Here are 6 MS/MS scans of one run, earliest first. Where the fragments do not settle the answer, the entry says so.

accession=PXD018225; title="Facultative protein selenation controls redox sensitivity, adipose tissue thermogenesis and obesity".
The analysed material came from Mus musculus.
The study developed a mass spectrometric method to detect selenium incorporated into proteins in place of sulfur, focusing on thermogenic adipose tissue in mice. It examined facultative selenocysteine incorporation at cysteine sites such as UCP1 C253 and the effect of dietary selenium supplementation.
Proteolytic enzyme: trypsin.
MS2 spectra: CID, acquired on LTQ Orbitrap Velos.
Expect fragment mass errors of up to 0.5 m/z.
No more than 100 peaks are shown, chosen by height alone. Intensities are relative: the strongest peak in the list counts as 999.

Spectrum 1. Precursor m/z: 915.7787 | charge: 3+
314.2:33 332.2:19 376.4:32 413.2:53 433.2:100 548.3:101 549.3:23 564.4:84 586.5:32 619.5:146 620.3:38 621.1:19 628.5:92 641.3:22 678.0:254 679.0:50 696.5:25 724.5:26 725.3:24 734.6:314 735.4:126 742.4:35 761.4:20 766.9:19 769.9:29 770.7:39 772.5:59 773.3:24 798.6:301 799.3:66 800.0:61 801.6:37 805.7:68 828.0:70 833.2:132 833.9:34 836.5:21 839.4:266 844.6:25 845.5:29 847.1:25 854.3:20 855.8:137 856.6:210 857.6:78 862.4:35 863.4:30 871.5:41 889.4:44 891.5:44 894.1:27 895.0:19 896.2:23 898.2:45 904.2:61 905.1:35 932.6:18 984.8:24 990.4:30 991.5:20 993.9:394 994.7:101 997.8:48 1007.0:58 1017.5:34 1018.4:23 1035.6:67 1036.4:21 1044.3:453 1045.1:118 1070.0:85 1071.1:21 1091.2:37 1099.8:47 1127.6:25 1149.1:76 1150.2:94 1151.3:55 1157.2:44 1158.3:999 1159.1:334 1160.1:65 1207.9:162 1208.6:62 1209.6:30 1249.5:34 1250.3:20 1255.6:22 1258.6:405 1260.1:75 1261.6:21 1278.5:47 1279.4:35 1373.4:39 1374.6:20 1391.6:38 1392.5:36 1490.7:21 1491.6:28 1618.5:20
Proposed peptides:
1. TETVC[+125.0477]TFQDGALVQHQQWDGK[+229.1629], 99%
Labelled peaks: 314.2 is b3-H2O, 332.2 is b3, 376.4 is y1, 433.2 is y2, 548.3 is y3, 549.3 is y3 iso1, 564.4 is y7(2+), 628.5 is y8(2+), 641.3 is b5-H2O, 678.0 is y9(2+), 734.6 is y4 or y10(2+), 742.4 is b6-H2O, 798.6 is y12(2+), 833.2 is y19-H2O(3+), 839.4 is y19(3+), 855.8 is y13(2+), 862.4 is y5, 889.4 is b7-H2O, 993.9 is y15(2+), 1017.5 is b8-H2O, 1044.3 is y16(2+), 1127.6 is y7, 1157.2 is b19(2+), 1158.3 is y17(2+), 1207.9 is y18(2+), 1255.6 is y8, 1258.6 is y19(2+), 1278.5 is b11, 1279.4 is b11 iso1, 1391.6 is b12, 1392.5 is b12 iso1, 1490.7 is b13

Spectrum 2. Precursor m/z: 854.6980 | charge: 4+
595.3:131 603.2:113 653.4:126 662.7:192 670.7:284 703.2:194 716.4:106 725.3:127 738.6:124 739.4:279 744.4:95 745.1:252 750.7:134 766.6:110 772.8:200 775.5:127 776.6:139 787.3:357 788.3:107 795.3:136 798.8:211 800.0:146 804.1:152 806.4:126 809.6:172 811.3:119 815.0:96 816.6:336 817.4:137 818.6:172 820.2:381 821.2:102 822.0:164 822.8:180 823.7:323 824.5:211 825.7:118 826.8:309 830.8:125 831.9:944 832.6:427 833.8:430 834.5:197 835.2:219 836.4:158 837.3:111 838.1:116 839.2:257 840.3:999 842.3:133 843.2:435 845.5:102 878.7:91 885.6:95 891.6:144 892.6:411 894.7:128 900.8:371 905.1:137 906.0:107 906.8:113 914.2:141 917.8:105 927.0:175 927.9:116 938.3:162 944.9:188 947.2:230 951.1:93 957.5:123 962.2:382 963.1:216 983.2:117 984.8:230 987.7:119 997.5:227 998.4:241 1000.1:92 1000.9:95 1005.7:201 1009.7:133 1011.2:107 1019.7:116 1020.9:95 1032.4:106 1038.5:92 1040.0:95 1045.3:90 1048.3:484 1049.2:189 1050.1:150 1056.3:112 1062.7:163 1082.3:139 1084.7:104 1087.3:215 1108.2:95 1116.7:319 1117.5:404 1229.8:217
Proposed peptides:
1. [+229.1629]-K[+229.1629]FAC[+125.0477]NGTVIEHPEYGEVIQLQGDQR at M+1, 45%
Labelled peaks: 603.2 is y5, 716.4 is y6, 787.3 is b16(3+), 816.6 is y14(2+), 820.2 is b17(3+), 892.6 is b11(2+), 900.8 is b19(3+), 957.5 is y8, 1087.3 is b14(2+), 1229.8 is b17(2+)

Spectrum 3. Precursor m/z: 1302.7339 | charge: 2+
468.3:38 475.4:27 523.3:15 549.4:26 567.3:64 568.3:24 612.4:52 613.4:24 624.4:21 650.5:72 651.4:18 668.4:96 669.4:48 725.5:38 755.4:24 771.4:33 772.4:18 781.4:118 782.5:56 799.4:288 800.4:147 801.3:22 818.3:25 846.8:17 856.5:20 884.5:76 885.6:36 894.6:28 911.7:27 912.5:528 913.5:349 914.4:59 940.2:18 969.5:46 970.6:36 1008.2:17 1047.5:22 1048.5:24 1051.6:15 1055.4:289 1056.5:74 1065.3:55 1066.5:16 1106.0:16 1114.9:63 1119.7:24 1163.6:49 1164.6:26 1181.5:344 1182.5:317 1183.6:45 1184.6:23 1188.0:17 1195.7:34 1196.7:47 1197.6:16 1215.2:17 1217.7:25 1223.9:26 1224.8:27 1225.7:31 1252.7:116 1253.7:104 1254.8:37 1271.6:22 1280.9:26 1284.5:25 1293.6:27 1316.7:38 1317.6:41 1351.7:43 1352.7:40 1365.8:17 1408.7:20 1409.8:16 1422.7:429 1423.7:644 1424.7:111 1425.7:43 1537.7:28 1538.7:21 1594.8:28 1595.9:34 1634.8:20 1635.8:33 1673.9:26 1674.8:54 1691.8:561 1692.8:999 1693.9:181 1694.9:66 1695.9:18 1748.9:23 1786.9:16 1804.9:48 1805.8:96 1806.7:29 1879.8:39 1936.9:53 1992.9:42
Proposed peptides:
1. [+229.1629]-HTVTMIPGDGIGPELMLHVK[+229.1629] at M+1, 99%
Labelled peaks: 468.3 is b2, 475.4 is y2, 549.4 is b3-H2O, 567.3 is b3, 568.3 is b3 iso1, 612.4 is y3, 613.4 is y3 iso1, 650.5 is b4-H2O, 651.4 is b4-H2O iso1, 668.4 is b4, 669.4 is b4 iso1, 725.5 is y4, 771.4 is a5, 781.4 is b5-H2O, 782.5 is b5-H2O iso1, 799.4 is b5, 800.4 is b5 iso1, 856.5 is y5, 884.5 is a6, 894.6 is b6-H2O, 912.5 is b6, 913.5 is b6 iso1, 969.5 is y6, 970.6 is y6 iso1, 1048.5 is b8-H2O, 1163.6 is b9-H2O, 1164.6 is b9-H2O iso1, 1181.5 is b9, 1182.5 is b9 iso1, 1195.7 is y8, 1252.7 is y9, 1253.7 is y9 iso1, 1351.7 is b11, 1352.7 is b11 iso1, 1408.7 is b12, 1409.8 is b12 iso1, 1422.7 is y11, 1537.7 is y12, 1538.7 is y12 iso1, 1594.8 is y13, 1595.9 is y13 iso1, 1634.8 is b14, 1673.9 is y14-H2O, 1674.8 is y14-NH3, 1691.8 is y14, 1804.9 is y15

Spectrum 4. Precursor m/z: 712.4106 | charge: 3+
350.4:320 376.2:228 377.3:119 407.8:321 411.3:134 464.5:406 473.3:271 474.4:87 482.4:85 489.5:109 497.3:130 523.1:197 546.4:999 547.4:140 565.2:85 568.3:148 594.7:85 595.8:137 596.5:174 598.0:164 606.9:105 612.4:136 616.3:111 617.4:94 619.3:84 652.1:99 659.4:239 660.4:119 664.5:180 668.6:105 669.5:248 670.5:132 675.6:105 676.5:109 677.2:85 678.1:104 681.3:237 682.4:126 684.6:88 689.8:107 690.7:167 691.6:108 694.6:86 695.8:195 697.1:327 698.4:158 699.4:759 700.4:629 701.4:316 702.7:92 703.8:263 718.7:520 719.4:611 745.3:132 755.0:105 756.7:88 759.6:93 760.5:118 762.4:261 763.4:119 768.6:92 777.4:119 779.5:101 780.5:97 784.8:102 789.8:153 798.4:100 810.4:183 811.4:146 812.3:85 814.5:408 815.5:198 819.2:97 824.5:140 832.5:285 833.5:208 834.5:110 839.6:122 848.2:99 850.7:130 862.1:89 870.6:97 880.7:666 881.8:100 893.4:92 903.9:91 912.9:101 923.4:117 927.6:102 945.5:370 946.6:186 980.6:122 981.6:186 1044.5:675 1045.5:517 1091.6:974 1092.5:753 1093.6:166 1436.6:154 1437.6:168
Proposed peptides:
1. [+229.1629]-ISSVQ[+0.9840]SIVPALEIANAHR, 98%
Labelled peaks: 464.5 is y13(3+), 497.3 is y4, 546.4 is y10(2+), 568.3 is y5, 595.8 is y11(2+), 606.9 is b10(2+), 616.3 is b4, 681.3 is y6, 682.4 is y6 iso1, 695.8 is y13(2+), 745.3 is b5, 760.5 is y14(2+), 810.4 is y7, 814.5 is b6-H2O, 815.5 is b6-H2O iso1, 832.5 is b6, 923.4 is y8, 945.5 is b7, 946.6 is b7 iso1, 1044.5 is b8, 1045.5 is b8 iso1, 1091.6 is y10, 1092.5 is y10 iso1

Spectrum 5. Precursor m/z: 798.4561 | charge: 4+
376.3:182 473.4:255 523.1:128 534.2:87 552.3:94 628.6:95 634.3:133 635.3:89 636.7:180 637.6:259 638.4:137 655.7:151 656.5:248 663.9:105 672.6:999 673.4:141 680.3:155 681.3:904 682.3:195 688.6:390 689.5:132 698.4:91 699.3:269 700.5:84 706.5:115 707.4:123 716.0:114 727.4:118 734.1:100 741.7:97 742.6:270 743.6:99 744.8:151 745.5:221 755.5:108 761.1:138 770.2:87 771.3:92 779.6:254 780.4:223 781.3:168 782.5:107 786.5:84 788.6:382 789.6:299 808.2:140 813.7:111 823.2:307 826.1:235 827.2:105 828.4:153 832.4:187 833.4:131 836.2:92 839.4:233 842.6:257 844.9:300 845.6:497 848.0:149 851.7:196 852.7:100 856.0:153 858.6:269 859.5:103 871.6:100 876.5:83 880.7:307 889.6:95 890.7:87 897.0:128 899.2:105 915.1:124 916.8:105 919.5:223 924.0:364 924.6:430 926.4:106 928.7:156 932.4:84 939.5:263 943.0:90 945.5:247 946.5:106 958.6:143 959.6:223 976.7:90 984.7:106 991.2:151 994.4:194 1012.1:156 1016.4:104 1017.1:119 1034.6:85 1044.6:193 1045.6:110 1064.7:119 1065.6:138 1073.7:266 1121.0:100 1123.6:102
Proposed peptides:
1. [+229.1629]-FGGIDILVNNASAISLTNTLDTPTK[+229.1629]R at M+1, 75%
2. [+229.1629]-FGGIDILVNNASAISLTN[+0.9840]TLDTPTK[+229.1629]R, 10%
Labelled peaks (best match): 688.6 is y10(2+), 788.6 is y12(2+), 808.2 is b14(2+), 832.4 is b6, 844.9 is y13(2+), 851.7 is b15(2+), 880.7 is y14(2+), 924.0 is y15(2+), 945.5 is b7, 958.6 is b17(2+), 959.6 is y16(2+), 1044.6 is b8, 1045.6 is b8 iso1, 1073.7 is y18(2+)

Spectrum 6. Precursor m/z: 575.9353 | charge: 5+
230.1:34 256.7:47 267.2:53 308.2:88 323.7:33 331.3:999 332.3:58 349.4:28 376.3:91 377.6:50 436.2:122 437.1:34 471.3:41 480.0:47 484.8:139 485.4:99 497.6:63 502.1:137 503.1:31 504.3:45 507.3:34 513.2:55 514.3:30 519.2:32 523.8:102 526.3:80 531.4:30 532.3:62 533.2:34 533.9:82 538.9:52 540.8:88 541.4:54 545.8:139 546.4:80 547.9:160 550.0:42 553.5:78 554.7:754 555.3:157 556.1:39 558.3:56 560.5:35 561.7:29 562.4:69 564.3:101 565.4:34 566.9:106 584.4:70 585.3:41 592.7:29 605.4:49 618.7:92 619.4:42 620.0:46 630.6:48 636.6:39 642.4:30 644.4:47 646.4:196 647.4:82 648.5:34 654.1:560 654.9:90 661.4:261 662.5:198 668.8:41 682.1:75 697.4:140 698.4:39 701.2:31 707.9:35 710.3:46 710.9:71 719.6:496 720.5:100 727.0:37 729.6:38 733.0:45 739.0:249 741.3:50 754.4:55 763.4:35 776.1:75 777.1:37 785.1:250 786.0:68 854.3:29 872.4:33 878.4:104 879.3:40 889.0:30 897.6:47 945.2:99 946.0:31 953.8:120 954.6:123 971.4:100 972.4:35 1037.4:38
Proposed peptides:
1. [+229.1629]-QILLGPNTGLSGGMPGALPPLPGK[+229.1629]M at M+1, 99%
Labelled peaks: 331.3 is y4(2+), 436.2 is y6(2+), 471.3 is b2, 484.8 is y7(2+), 507.3 is y2, 564.3 is y3, 565.4 is y3 iso1, 584.4 is b3, 654.1 is y11(2+), 661.4 is y4, 697.4 is b4, 698.4 is b4 iso1, 719.6 is y12(2+) or b13(2+), 754.4 is b5, 785.1 is b14(2+), 945.2 is b18-H2O(2+)